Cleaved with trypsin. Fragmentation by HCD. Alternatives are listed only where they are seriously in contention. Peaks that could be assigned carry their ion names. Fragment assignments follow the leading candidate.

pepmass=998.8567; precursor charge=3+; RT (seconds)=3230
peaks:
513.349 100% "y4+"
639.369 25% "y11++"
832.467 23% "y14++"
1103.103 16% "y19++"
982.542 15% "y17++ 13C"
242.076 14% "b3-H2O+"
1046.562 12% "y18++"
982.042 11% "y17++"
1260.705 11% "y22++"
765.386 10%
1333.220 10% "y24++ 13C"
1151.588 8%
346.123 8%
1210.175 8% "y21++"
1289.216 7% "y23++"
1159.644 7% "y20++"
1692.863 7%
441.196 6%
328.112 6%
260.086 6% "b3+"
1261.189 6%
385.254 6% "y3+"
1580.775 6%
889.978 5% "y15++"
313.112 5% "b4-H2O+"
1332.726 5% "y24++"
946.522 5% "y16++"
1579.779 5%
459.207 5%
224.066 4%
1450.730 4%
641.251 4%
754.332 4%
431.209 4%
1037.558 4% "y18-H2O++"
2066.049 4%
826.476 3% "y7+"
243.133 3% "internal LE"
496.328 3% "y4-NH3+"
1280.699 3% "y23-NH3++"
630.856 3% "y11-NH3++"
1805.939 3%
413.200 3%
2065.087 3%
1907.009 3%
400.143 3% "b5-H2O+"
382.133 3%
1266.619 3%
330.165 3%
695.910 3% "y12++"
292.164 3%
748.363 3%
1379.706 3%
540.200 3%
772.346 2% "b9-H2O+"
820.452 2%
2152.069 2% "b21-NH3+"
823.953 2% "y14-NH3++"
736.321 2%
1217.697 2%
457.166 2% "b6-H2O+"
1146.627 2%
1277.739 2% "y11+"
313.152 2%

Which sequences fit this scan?
DGSASGTTLLEALDC(+57.02)ILPPTRPTDKPLR, 99%

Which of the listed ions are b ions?
b3.

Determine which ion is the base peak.
The ion observed at m/z 513.349 is y4+. It represents the last 4 residues (KPLR), charge 1+.

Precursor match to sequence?
Calculated m/z 998.8570 implies an error of -0.3 ppm.